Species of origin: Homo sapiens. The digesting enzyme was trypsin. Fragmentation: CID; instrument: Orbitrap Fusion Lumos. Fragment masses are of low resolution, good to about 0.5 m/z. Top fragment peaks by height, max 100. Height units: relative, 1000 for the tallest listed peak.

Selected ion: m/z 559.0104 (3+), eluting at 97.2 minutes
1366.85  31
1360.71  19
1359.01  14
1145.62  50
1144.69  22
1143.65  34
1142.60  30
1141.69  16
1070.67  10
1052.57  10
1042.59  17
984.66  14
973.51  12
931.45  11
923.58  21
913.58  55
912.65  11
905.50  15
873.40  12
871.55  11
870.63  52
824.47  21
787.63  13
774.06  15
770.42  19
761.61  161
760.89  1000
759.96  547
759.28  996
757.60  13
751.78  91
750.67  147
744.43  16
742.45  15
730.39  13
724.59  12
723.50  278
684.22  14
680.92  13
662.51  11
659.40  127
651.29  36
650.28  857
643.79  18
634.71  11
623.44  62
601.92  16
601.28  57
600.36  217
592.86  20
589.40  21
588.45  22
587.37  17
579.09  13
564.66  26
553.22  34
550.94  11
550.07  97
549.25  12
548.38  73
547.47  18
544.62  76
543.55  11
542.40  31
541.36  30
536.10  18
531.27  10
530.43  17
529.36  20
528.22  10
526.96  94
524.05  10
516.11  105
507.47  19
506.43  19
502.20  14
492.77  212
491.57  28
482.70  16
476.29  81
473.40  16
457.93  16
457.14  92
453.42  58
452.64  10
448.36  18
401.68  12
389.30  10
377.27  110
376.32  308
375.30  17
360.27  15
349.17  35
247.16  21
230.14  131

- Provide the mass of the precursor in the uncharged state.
  The value is 1674.009 Da, the product of (m/z − 1.00728) and 3.

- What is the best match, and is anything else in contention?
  {"[TMT6plex]-FVFFK[TMT6plex]GDK[TMT6plex]": 0.99}

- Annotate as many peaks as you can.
  y(1) 376.32, y(3) 548.38, y(4)²⁺ 453.42, y(5)²⁺ 526.96, y(6)²⁺ 600.36, b(2) 476.29, b(3) 623.44, b(5)²⁺ 564.66, b(6)²⁺ 592.86, y(7)²⁺ or b(7)²⁺ 650.28, prec-H2O³⁺ 553.22, y(3) isotope 549.25

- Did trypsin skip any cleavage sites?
  It contains 1, located after K5.

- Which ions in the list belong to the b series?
  b2, b3, b5 and b6.